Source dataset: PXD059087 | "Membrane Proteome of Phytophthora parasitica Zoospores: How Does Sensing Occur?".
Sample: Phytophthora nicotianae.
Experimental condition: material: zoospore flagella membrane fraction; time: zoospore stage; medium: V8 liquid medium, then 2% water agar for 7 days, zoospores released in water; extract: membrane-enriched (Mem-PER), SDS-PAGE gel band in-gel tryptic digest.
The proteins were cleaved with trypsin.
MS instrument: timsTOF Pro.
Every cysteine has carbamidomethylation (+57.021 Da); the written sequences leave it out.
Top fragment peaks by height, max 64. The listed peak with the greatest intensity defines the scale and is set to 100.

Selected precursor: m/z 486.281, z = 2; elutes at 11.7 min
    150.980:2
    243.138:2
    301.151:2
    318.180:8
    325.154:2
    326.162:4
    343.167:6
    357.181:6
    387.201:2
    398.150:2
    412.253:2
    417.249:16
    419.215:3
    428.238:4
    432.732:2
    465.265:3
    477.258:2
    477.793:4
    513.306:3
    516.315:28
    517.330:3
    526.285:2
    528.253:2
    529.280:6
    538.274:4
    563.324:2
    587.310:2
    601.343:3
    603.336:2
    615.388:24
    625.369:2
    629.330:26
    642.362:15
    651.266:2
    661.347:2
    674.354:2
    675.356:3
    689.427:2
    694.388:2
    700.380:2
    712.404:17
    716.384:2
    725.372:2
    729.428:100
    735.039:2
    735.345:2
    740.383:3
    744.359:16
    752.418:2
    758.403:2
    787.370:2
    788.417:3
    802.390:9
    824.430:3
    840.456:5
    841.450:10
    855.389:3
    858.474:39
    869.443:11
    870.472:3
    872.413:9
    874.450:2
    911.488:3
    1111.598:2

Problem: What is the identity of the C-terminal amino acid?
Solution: Residue: lysine (K).

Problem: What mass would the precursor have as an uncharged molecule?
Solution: 970.547 Da, from (m/z − 1.00728) × 2.

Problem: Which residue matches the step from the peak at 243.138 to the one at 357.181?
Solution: Gap of 114.043 observed, consistent with residue mass 114.043 for asparagine (N).

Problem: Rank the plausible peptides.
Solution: LENVVVNGK, 99%

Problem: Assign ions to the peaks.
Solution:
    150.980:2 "n/a"
    243.138:2 "b2"
    301.151:2 "y3-NH3"
    318.180:8 "y3"
    325.154:2 "int. ENV-H2O"
    326.162:4 "n/a"
    343.167:6 "int. ENV"
    357.181:6 "b3"
    387.201:2 "n/a"
    398.150:2 "n/a"
    412.253:2 "n/a"
    417.249:16 "y4"
    419.215:3 "n/a"
    428.238:4 "n/a"
    432.732:2 "n/a"
    465.265:3 "n/a"
    477.258:2 "n/a"
    477.793:4 "n/a"
    513.306:3 "n/a"
    516.315:28 "y5"
    517.330:3 "n/a"
    526.285:2 "n/a"
    528.253:2 "n/a"
    529.280:6 "n/a"
    538.274:4 "n/a"
    563.324:2 "n/a"
    587.310:2 "n/a"
    601.343:3 "n/a"
    603.336:2 "n/a"
    615.388:24 "y6"
    625.369:2 "n/a"
    629.330:26 "n/a"
    642.362:15 "n/a"
    651.266:2 "n/a"
    661.347:2 "n/a"
    674.354:2 "n/a"
    675.356:3 "n/a"
    689.427:2 "n/a"
    694.388:2 "n/a"
    700.380:2 "n/a"
    712.404:17 "y7-NH3"
    716.384:2 "n/a"
    725.372:2 "n/a"
    729.428:100 "y7"
    735.039:2 "n/a"
    735.345:2 "n/a"
    740.383:3 "n/a"
    744.359:16 "n/a"
    752.418:2 "n/a"
    758.403:2 "n/a"
    787.370:2 "n/a"
    788.417:3 "n/a"
    802.390:9 "n/a"
    824.430:3 "n/a"
    840.456:5 "y8-H2O"
    841.450:10 "y8-NH3"
    855.389:3 "n/a"
    858.474:39 "y8"
    869.443:11 "n/a"
    870.472:3 "n/a"
    872.413:9 "n/a"
    874.450:2 "n/a"
    911.488:3 "n/a"
    1111.598:2 "n/a"

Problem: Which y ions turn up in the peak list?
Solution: y3, y4, y5, y6, y7 and y8.

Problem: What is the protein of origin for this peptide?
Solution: DJ-1/PfpI domain-containing protein (L914_14077, W2MWI6), residues 163 to 171; number of other genes with the same peptide: 3.